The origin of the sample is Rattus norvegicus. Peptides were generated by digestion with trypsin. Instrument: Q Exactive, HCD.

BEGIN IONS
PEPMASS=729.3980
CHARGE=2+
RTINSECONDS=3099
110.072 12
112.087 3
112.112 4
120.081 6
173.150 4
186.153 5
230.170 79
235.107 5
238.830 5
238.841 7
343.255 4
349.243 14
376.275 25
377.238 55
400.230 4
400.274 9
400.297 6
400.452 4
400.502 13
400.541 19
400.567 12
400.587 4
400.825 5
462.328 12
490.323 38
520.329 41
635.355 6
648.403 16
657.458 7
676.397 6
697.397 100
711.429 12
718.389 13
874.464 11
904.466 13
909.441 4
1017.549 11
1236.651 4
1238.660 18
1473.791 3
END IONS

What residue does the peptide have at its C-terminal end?
Lysine (K).

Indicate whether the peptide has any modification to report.
Yes. On the peptide: a TMT 6/10/11-plex tag on the N-terminus, oxidation on M4 and a TMT 6/10/11-plex tag on K8.

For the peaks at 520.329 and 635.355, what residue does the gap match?
Observed 115.026, residue mass 115.027, matched to aspartate (D).

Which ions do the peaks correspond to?
y1+ 376.28, y3+ 520.33, y4+ 635.36, b1+ 377.24, b2+ 490.32, b3+ 676.40, y5-CH4SO+ 718.39, y6-CH4SO+ 904.47, y7-CH4SO+ 1017.55, b5-CH4SO+ 874.46, a1+ 349.24, a2+ 462.33, a3+ 648.40, parent-CH4SO++ 697.40, F immonium 120.08, cleaved tag 230.17

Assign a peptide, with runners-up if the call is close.
[+229.1629]-FIWM[+15.9949]DGSK[+229.1629] (99%)